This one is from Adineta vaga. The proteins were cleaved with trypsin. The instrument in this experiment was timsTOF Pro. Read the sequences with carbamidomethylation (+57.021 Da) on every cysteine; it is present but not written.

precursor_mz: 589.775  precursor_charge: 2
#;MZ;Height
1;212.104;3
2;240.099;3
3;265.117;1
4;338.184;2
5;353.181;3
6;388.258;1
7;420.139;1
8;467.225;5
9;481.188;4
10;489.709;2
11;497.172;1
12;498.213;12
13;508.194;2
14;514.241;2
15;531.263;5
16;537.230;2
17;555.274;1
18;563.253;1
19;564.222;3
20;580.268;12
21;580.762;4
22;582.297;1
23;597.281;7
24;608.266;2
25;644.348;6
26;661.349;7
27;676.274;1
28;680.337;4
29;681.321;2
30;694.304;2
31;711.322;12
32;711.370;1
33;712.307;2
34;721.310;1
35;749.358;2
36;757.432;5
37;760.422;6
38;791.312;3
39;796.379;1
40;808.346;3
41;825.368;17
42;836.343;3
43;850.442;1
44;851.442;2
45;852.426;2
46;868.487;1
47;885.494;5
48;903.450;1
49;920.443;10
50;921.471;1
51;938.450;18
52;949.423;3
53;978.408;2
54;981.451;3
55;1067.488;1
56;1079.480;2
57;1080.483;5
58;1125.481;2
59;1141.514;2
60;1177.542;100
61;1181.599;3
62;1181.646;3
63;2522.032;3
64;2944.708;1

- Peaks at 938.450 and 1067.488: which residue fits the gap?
  The two peaks differ by 129.038; this matches glutamate (E), residue mass 129.043.

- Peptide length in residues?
  Number of residues: 9.

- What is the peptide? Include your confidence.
  1. (pyro)-QELNNVCYR - good

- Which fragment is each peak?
  y2+	338.184
y3-NH3+	481.188
y3+	498.213
prec-H2O++	580.762
y4+	597.281
b6+	681.321
y5-NH3+	694.304
y5+	711.322
y6-NH3+	808.346
y6+	825.368
y7+	938.450
y8+	1067.488

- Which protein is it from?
  glutathione transferase (EDS130_LOCUS3933, A0A813RJJ1, Adineta ricciae), residues 113 to 121 (not unique: other genes encoding it, 3).